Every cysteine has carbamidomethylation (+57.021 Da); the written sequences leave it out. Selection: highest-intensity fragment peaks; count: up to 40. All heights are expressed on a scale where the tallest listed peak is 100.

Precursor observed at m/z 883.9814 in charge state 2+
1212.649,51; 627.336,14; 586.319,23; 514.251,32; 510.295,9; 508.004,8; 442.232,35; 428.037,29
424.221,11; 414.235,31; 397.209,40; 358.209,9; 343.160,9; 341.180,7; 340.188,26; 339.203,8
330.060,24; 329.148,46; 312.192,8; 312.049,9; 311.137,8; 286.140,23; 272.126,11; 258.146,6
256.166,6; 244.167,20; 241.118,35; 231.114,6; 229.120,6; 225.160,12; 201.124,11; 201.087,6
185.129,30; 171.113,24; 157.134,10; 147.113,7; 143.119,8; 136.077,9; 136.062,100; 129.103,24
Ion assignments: y1 at 147.113 | y2 at 244.167 | y3 at 358.209 | y5 at 586.319 | y11 at 1212.649 | b3 at 272.126 | b4 at 329.148 | b5 at 442.232 | y1-18 at 129.103 | y3-17 at 341.180 | b4-18 at 311.137 | b5-18 at 424.221 | a5 at 414.235 | int. PTS at 286.140 | int. LPT at 312.192 | int. VEN at 343.160 | int. PTSLD at 514.251 | int. PTSLDI at 627.336
Call: DGVGLLPTSLDIVENPK
ID confidence: very strong, 99%
Next best: nothing close
Mods: none
Calculated mass: 1765.9462 Da
Bond coverage: 8 of 16
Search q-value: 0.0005
Residues whose order the peaks leave open: D1-V3, P7-I12, V13-E14

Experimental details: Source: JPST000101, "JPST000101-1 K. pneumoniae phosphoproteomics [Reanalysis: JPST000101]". Biological source: Klebsiella pneumoniae. Recorded for this sample: extract: phosphopeptide enrichment. The protein sample was treated with trypsin for digestion. Instrument = TripleTOF 5600.